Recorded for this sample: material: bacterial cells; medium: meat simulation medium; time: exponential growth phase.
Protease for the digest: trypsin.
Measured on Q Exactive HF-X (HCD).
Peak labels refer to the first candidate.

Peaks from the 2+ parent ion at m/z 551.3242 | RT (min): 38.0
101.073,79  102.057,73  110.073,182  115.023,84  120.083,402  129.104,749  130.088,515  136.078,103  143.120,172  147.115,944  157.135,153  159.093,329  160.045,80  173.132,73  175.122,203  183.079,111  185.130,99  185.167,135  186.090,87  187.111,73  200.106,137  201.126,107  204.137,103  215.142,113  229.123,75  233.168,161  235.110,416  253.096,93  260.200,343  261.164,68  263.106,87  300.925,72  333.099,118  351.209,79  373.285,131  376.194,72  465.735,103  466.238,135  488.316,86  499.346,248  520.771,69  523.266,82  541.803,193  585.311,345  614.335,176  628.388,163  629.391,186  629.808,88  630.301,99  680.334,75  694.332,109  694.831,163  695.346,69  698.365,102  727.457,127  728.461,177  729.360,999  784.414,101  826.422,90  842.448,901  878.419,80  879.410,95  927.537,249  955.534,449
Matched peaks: 147.115 = y1, 260.200 = y2, 373.285 = y3, 488.316 = y4, 614.335 = b5, 729.360 = b6, 842.448 = b7, 955.534 = b8, 129.104 = y1-18, 130.088 = y1-17, 927.537 = a8, 101.073 = immonium Q
Hits: {"RQLTDDIIK": "high"}
PTMs: none
Monoisotopic mass: 1100.6190 Da
Precursor mass error: +13.5 ppm
Share of listed intensity explained: 45%
Bonds covered: 4 of 8
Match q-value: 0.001
Observed mass: 1100.634 Da
Order taken from the database: R1-D5